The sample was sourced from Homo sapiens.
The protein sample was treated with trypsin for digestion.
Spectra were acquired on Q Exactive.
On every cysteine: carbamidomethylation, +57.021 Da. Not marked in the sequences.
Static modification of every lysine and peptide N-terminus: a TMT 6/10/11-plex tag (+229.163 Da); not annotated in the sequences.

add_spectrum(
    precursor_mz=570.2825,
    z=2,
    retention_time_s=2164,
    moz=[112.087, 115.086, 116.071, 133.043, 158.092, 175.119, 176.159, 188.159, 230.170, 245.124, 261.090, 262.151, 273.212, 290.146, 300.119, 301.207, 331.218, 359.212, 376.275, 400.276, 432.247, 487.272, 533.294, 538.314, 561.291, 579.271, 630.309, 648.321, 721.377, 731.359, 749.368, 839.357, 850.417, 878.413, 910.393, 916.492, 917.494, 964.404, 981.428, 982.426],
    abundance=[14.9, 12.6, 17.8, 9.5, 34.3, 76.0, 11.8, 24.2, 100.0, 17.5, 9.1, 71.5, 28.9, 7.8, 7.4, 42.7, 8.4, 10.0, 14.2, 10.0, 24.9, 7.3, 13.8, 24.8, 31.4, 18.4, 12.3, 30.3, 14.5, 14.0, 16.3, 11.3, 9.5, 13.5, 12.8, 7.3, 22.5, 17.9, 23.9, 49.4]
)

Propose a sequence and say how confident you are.
- AMESTESR (prob. 99%)

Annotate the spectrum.
ion	m/z
immonium R-NH3	112.09
y1-NH3	158.09
y1	175.12
tag ion	230.17
y2-NH3	245.12
internal ME	261.09
y2	262.15
a1	273.21
b1	301.21
b2	432.25
a3	533.29
b3	561.29
y5	579.27
b4-H2O	630.31
b4	648.32
a5	721.38
b5-H2O	731.36
b5	749.37
y7	839.36
a6	850.42
b6	878.41

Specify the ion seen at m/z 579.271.
The peak at m/z 579.271 comes from y5, that is, the last 5 residues (STESR), charge 1+.

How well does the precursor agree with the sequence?
That is an error of +1.2 ppm, since the calculated m/z is 570.2818.

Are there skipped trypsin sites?
Missed sites: 0.